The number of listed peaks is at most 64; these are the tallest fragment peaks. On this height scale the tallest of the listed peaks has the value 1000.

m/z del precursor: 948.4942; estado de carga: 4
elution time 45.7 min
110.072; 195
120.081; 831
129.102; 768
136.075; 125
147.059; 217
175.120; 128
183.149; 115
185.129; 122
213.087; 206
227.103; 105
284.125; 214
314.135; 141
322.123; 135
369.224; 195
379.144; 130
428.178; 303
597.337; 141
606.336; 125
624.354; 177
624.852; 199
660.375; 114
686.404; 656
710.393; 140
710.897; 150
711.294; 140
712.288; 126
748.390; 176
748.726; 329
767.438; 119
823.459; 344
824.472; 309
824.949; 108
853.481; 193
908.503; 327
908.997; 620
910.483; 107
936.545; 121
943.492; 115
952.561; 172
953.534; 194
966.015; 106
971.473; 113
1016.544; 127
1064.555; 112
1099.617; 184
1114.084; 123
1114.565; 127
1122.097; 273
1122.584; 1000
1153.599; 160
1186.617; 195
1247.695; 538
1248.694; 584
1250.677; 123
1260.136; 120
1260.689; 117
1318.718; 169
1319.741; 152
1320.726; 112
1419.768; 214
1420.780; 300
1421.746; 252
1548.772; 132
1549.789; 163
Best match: GAKPIASLDVFC(pam)FGAPDTNPADITAPDVIHPLGIMR 0.35
Identified fragments: 110.072 immonium H | 120.081 b3-H2O++ | 175.120 y1+ | 284.125 int APD | 314.135 int PDT | 379.144 int C(pam)FG | 428.178 int PDTN | 624.354 y11++ | 624.852 y11++ iso1 | 686.404 y6+ | 710.393 y13++ | 710.897 y13++ iso1 | 748.390 y21+++ | 748.726 y21+++ iso1 | 823.459 y7+ | 853.481 b9+ | 908.503 y17++ | 908.997 y17++ iso1 | 936.545 y8+ | 952.561 b10+ | 1064.555 y20-H2O++ | 1099.617 b11+ | 1122.097 y21++ | 1247.695 y11+ | 1248.694 y11+ iso1 | 1318.718 y12+ | 1419.768 y13+ | 1420.780 y13+ iso1 | 1548.772 b15+ | 1549.789 b15+ iso1

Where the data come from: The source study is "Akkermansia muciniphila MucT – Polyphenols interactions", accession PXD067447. Biological source: Akkermansia muciniphila ATCC BAA-835. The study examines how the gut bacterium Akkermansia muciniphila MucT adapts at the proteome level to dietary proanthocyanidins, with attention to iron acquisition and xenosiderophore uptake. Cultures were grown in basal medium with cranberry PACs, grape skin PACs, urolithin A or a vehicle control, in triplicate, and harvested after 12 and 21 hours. Experimental condition: strain: MucT (ATCC BAA-835); material: cells; medium: basal medium; treatment: vehicle control; time: 21 h. Proteins were cut into peptides with trypsin. MS/MS on Orbitrap Exploris 480, fragmentation by HCD.